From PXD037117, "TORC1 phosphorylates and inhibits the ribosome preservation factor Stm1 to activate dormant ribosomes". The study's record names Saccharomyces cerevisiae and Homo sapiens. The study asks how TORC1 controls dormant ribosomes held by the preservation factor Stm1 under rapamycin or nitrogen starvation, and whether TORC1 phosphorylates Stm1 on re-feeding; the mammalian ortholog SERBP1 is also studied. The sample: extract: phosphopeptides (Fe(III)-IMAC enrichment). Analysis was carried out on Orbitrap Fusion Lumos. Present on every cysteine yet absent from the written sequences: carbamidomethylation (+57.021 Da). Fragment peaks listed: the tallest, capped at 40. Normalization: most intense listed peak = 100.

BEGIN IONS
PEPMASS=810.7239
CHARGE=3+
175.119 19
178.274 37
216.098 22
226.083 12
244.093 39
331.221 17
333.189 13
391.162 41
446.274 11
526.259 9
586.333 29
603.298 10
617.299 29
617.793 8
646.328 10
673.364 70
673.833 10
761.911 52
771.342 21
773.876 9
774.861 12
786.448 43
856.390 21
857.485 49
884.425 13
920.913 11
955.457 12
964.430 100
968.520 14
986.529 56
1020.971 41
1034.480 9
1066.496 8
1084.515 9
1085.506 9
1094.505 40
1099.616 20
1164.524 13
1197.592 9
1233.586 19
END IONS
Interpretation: no peptide assigned
Neutral mass: 2429.150 Da